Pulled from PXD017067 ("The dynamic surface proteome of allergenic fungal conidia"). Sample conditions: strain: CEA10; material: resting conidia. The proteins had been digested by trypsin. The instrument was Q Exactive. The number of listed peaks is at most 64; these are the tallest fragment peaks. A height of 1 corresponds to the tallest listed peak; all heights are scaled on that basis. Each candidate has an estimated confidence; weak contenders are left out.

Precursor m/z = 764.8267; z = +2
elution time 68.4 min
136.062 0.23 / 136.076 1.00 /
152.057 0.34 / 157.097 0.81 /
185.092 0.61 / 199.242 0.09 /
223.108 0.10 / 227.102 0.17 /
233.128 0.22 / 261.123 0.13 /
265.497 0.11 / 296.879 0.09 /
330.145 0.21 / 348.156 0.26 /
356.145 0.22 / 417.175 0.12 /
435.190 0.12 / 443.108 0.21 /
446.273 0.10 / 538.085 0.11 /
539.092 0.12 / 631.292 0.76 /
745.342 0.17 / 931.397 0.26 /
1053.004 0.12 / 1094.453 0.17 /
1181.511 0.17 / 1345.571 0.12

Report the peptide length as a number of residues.
Number of residues: 13.

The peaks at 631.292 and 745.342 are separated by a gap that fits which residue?
It works out to 114.050, which fits asparagine (N) (residue mass 114.043).

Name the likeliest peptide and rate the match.
  SPYSYDANPEEEK (confidence 0.99)

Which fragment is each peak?
136.08 = Imm-Y | 157.10 = a2 | 185.09 = b2 | 227.10 = int. PE | 233.13 = int. PY-CO | 261.12 = int. PY | 330.15 = b3-H2O | 348.16 = b3 | 356.15 = int. PEE | 417.18 = b4-H2O | 435.19 = b4 | 631.29 = y5 | 745.34 = y6 | 931.40 = y8 | 1094.45 = y9 | 1181.51 = y10